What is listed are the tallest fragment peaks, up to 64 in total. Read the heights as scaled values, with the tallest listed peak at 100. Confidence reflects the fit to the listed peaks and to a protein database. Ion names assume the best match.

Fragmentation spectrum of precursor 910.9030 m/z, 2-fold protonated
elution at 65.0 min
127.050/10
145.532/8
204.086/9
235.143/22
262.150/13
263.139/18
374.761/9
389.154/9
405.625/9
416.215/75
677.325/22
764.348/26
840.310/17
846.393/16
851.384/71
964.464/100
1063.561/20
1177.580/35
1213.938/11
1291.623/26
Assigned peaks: y2 (262.150), y7 (677.325), y8 (764.348), y9 (851.384), y10 (964.464), y12 (1177.580), y13 (1291.623), b9-17 (840.310)
Best match: GDGNDANNVLSSGSEAASR
Probability correct: 90%
Other contenders: none
Monoisotopic mass: 1819.7933 Da
Precursor error: -1.0 ppm
Bond coverage: 7 of 18
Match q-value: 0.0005
Neutral mass: 1819.791 Da

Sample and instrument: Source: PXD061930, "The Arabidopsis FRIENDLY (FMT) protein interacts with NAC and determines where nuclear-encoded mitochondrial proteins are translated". Derived from Arabidopsis thaliana. Sample conditions: material: seedlings; time: 8 days growth, 6 h biotin labelling; medium: liquid medium; extract: streptavidin-purified biotinylated proteins, on-bead trypsin digest. Proteins were subjected to digestion with trypsin. Instrument = Q Exactive Plus.